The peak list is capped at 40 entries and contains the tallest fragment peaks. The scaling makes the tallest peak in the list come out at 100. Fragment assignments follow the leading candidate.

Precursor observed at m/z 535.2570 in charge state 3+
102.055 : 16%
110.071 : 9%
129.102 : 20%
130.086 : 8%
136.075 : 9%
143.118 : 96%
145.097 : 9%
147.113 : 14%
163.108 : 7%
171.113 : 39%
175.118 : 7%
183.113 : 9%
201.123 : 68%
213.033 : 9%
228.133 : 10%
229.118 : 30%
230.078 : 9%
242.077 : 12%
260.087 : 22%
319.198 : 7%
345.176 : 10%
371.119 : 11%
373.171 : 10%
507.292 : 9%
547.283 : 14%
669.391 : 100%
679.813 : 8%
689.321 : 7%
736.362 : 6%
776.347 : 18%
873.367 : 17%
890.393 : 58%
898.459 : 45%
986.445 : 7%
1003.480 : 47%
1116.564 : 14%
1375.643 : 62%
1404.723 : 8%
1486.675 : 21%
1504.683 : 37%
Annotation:
m/z 147.113: y1
m/z 547.283: y4
m/z 776.347: y6
m/z 890.393: y7
m/z 1003.480: y8
m/z 1116.564: y9
m/z 1375.643: y12
m/z 1504.683: y13
m/z 229.118: b2
m/z 373.171: b4
m/z 129.102: y1-H2O
m/z 130.086: y1-NH3
m/z 873.367: y7-NH3
m/z 986.445: y8-NH3
m/z 679.813: y12-NH3++
m/z 1486.675: y13-H2O
m/z 201.123: a2
m/z 345.176: a4
m/z 228.133: LN internal
m/z 230.078: ND internal
m/z 242.077: GSD-H2O internal
m/z 260.087: GSD internal
m/z 102.055: imm E
Call: VEGSDLLNNDERDK
Posterior probability: 99%
Modifications: none
Chemical formula: C64H106N20O28
Calculated monoisotopic mass: 1602.7485 Da
Explained intensity: 58%
Bonds covered: 9 of 13
Protein match: Sodium/potassium-transporting ATPase subunit beta (atp1b3b, Q9DGI4)
Location: 249-262
Protein's organism: Danio rerio
Order taken from the database: G3-S4, N9-D10, E11-D13

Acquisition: organism=Danio rerio. Recorded for this sample: material: larval heads. The enzyme used for digestion was trypsin. MS/MS acquired on Q Exactive. The software merged each recognised isotope cluster into one peak at charge 1.